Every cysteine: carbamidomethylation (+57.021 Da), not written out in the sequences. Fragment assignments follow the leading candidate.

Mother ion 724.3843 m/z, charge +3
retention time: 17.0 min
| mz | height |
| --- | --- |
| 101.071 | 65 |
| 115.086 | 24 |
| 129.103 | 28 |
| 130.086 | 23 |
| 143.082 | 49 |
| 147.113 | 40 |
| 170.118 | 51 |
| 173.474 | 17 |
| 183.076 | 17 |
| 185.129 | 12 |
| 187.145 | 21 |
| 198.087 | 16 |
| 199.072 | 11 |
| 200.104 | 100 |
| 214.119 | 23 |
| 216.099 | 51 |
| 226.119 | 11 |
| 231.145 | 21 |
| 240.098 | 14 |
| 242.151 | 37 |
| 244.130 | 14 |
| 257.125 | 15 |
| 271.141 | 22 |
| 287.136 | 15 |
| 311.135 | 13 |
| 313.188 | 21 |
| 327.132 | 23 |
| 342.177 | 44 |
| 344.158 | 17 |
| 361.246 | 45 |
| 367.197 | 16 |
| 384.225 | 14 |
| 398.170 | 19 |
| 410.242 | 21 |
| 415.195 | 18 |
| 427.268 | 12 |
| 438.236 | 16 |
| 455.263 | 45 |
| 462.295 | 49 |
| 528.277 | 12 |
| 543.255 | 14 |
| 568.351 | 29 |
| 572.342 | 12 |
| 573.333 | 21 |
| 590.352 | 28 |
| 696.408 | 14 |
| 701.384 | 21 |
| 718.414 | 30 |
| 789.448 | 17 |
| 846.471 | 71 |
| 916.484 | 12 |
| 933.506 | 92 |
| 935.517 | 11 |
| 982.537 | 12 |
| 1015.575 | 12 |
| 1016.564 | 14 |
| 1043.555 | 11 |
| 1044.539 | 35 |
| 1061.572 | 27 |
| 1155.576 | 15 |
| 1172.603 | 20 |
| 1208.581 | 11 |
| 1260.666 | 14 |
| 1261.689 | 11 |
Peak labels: 200.104 internal AQ | 933.506 y8 | 846.471 y7 | 101.071 Q immonium | 216.099 internal QS | 462.295 y3 | 143.082 b2 | 361.246 y2 | 455.263 b5 | 342.177 b4 | 147.113 y1 | 242.151 internal QL | 1044.539 y9-NH3 | 718.414 y5 | 568.351 b6 | 590.352 y4 | 129.103 y1-H2O | 1061.572 y9 | 115.086 a2 | 214.119 b3 | 130.086 y1-NH3 | 271.141 internal AAQ | 313.188 internal AQL | 573.333 y4-NH3 | 701.384 y5-NH3 | 1172.603 y10-NH3 | 415.195 internal QSQA | 344.158 internal QSQ | 789.448 y6 | 198.087 internal QS-H2O | 438.236 b5-NH3 | 287.136 internal SQA | 257.125 internal QQ | 384.225 internal AAQL | 696.408 b7 | 1260.666 y11 | 427.268 a5 | 916.484 y8-NH3 | 572.342 y4-H2O | 982.537 b10 | 1043.555 y9-H2O
Proposed sequence: AAAQLLQSQAQQSGAQQTK[+86.0368]K
Assignment confidence: highly likely, 90%
PTMs: hydroxyisobutyrylation on K19
Chemical formula: C90H155N29O33
Precursor mass error: -1.4 ppm
Matched intensity: 77%
Bonds covered: 17 of 19
Order taken from the database: S8-Q9

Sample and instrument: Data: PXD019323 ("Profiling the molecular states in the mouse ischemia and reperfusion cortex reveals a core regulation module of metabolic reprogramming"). Biological source: Mus musculus. The digest was prepared with trypsin. Precursors were fragmented using HCD; instrument: Q Exactive Plus.